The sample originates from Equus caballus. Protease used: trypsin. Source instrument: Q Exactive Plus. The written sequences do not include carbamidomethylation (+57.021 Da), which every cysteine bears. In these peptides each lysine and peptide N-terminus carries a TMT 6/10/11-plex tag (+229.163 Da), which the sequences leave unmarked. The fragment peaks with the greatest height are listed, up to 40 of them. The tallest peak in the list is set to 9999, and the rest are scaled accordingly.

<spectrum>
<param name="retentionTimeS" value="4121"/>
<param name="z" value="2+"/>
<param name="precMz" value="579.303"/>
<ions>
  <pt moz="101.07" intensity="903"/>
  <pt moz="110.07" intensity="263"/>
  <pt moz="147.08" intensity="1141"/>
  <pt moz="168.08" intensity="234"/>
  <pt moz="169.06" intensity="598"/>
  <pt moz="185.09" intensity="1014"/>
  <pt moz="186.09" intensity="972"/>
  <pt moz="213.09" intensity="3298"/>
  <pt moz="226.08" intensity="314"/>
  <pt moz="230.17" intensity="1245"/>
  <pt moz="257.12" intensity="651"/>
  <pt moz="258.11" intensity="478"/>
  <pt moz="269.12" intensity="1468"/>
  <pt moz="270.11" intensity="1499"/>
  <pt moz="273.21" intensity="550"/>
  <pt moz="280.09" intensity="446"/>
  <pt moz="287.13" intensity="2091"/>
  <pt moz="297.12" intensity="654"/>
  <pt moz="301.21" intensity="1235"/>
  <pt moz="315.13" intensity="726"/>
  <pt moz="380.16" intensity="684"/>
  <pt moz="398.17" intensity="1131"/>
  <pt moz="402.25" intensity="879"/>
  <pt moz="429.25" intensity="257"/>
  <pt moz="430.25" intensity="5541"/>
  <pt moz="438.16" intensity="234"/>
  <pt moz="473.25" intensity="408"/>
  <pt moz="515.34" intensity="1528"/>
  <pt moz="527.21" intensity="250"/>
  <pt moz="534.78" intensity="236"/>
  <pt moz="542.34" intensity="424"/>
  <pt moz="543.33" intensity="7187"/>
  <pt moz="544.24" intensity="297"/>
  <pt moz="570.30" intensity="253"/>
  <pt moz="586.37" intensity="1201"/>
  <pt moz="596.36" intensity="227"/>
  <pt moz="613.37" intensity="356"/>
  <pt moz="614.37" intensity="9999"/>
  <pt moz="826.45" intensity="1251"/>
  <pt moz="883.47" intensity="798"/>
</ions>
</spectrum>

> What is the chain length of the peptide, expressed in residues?
10 residues.

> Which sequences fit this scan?
AELAPDGQGA, 99%

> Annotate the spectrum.
101.07  Imm-Q
147.08  y(2)
185.09  int(PD-CO)
186.09  int(GQ)
213.09  int(PD)
230.17  cleaved tag
257.12  y(3)-H2O
258.11  y(3)-NH3
270.11  int(PDG)
273.21  a(1)
301.21  b(1)
315.13  y(4)-NH3
398.17  int(PDGQ)
402.25  a(2)
430.25  b(2)
515.34  a(3)
527.21  y(6)-NH3
543.33  b(3)
544.24  y(6)
570.30  precursor-H2O²⁺
586.37  a(4)
596.36  b(4)-H2O
614.37  b(4)
826.45  b(6)
883.47  b(7)

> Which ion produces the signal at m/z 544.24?
For m/z 544.24, the assignment is y(6): the last 6 residues (PDGQGA), charge 1+.

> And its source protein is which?
BPI fold containing family A member 2 (BPIFA2, F7DU87), residues 114 to 123 (other genes whose proteins hold it: 1).